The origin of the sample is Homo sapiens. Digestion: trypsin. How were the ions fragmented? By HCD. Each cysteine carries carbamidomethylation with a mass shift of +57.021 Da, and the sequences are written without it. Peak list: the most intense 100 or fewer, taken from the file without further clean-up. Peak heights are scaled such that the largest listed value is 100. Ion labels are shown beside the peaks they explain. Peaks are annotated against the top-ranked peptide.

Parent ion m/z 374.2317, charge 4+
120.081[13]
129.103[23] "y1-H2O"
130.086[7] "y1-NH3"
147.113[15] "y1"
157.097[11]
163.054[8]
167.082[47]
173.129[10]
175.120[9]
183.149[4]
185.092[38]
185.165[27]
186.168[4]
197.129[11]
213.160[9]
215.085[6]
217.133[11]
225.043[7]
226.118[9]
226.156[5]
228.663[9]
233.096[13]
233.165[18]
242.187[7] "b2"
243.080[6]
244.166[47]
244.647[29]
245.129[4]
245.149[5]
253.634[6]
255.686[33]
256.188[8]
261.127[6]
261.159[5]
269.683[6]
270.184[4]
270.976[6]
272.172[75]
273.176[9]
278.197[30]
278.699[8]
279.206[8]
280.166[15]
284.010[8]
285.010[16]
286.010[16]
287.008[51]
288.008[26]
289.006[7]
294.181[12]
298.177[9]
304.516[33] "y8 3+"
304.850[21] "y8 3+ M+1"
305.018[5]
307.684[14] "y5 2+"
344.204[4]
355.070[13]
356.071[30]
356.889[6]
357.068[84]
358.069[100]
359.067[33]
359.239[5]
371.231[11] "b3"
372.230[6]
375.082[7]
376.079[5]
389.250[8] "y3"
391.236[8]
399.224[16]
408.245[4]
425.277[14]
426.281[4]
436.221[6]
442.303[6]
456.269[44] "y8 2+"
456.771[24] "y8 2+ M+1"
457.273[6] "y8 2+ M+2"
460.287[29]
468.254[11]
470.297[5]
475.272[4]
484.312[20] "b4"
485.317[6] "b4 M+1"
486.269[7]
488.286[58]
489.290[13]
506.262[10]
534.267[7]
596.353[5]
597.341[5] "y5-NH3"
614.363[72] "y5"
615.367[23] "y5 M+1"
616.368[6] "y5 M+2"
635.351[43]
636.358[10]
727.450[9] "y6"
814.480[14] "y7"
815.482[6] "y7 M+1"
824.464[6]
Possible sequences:
  LKELVPSIPQNKK (99%)
Elemental formula: C68H120N18O19 | Monoisotopic mass: 1492.8977 Da | Backbone bonds with an ion: 9 of 12 | Source protein: DNA-binding protein inhibitor ID-2 (ID2, Q02363) | Taxon: Homo sapiens | Neutral mass: 1492.898 Da